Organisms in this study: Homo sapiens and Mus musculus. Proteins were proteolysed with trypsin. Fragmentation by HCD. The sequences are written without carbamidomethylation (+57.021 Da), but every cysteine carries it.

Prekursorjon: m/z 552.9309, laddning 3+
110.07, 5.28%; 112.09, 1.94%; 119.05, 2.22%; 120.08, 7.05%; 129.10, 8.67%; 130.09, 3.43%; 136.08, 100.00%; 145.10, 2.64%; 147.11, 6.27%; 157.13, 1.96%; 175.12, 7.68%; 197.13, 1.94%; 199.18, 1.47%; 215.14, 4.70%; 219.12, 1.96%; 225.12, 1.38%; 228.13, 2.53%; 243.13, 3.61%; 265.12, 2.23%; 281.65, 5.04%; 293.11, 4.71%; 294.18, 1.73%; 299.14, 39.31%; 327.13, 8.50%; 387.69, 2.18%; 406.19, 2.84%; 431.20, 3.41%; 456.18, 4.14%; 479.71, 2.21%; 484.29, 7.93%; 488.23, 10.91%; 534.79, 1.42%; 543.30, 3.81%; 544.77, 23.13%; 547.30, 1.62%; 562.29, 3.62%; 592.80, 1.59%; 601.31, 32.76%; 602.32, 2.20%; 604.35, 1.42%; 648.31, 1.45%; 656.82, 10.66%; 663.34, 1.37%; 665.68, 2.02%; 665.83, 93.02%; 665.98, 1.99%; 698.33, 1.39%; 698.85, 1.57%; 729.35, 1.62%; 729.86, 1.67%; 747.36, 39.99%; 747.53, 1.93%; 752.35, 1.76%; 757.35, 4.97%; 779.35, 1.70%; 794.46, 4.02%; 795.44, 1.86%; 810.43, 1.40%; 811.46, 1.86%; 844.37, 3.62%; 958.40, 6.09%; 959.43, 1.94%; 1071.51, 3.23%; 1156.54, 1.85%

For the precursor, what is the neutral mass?
1655.771 Da, the result of (m/z minus 1.00728) times 3.

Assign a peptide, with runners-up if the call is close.
YYEILNSPDRACR
Estimated probability: 0.99
Alternatives: none close

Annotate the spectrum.
136.08 imm. Y; 665.83 y11^2; 747.36 y12^2; 299.14 a2; 601.31 y10^2; 544.77 y9^2; 488.23 y8^2; 656.82 y11-H2O^2; 327.13 b2; 175.12 y1; 281.65 y4^2; 757.35 y6-NH3; 293.11 YE internal; 215.14 EI-CO internal; 456.18 b3; 562.29 y4; 844.37 y7-NH3; 243.13 EI internal; 431.20 y7^2; 1071.51 y9-NH3; 228.13 LN internal; 265.12 YE-CO internal; 479.71 y8-NH3^2; 387.69 y6^2; 112.09 imm. R-NH3; 225.12 EI-H2O internal

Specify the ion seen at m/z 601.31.
The annotation at m/z 601.31 is y10^2, which stands for the last 10 residues (ILNSPDRACR), charge 2+.

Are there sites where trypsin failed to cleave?
Yes; the enzyme missed 1, after R10.

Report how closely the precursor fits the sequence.
The error is -1.0 ppm, given a calculated m/z of 552.9315.